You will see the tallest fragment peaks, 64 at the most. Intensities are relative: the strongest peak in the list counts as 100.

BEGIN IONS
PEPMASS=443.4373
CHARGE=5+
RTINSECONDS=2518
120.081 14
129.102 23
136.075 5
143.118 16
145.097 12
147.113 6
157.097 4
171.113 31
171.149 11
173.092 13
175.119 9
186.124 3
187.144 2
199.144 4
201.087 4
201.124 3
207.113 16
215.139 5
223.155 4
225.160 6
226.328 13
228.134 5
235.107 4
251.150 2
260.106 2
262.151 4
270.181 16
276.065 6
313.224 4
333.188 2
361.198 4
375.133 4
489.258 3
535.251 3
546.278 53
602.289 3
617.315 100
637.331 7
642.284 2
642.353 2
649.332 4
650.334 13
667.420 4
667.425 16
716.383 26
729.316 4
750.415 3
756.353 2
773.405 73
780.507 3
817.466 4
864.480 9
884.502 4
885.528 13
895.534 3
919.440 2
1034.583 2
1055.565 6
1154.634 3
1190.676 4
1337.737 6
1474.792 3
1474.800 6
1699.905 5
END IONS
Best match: VVAEDPQHFGVAVPHTTRPR
Confidence in the match: 90%
Lower-ranked matches: n/a
Mods: none
Precursor error: -0.0 ppm
Matched intensity: 13%
Bonds covered: 9 of 19
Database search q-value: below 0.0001
Protein match: MAGUK p55 subfamily member 3 (Mpp3, O88954)
Position in protein: 405-424
Protein's organism: Rattus norvegicus
Stretches of unproven order: E4-D5, P6-Q7, G10-V11, A12-V13, P14-P19
Annotation: 120.081 Imm-F; 171.149 a2; 175.119 y1; 199.144 b2; 270.181 b3; 864.480 y7; 1034.583 y9; 1190.676 y11; 1337.737 y12; 1474.800 y13; 1699.905 y15

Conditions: Derived from Rattus norvegicus. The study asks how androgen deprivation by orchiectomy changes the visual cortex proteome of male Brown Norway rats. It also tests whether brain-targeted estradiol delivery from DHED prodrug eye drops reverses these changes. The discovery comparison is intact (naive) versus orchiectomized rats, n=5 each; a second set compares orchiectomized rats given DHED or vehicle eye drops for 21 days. Sample conditions: strain: Brown Norway; material: visual cortex; treatment: orchiectomy. Digestion was done with trypsin. Source instrument: Orbitrap Exploris 480.